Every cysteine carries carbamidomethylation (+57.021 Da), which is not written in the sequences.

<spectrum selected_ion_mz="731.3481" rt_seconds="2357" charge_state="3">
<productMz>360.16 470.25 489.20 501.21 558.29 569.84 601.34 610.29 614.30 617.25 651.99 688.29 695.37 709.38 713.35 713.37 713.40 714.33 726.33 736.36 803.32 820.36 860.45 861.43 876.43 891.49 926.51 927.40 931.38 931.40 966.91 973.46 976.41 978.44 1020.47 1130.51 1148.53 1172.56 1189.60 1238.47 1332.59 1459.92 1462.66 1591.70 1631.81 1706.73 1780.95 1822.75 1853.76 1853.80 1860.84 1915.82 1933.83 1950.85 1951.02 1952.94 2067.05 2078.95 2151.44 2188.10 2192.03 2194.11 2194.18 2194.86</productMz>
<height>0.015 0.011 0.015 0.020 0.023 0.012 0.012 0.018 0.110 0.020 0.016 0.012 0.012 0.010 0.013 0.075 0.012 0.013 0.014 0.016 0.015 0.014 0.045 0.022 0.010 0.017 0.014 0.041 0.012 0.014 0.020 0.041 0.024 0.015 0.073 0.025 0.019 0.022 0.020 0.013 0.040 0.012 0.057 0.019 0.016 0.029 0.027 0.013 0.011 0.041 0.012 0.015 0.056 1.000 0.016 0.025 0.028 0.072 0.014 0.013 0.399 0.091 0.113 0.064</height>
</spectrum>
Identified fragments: 470.25 = y3, 614.30 = y5, 713.37 = y6, 860.45 = y7, 1020.47 = y8, 1148.53 = y9, 610.29 = y10(2+), 1462.66 = y13, 1591.70 = y14, 1706.73 = y15, 1853.80 = y16, 927.40 = y16(2+), 1950.85 = y17, 2078.95 = y18, 601.34 = b5, 973.46 = b9, 1172.56 = b11, 1332.59 = b12, 695.37 = y6-H2O, 1130.51 = y9-H2O, 1933.83 = y17-NH3, 966.91 = y17-H2O(2+), 713.35 = b6-NH3, 2192.03 = parent, 360.16 = int(PFD), 489.20 = int(PFDE), 617.25 = int(PFDEGA)
Best match: IKPFDEGADAQCFVGSHWK [secure]
Modifications: only the fixed ones | Chemical formula: C99H142N26O29S | Error: +3.1 ppm | Bonds covered: 13 of 18 | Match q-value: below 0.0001 | Neutral mass: 2191.022 Da | Residues whose order the peaks leave open: G7-D9, G15-S16, H17-K19

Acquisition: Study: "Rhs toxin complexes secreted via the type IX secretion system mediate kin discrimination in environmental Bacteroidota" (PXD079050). Organism: Chryseobacterium nematophagum. The digest was prepared with trypsin. Run on timsTOF HT.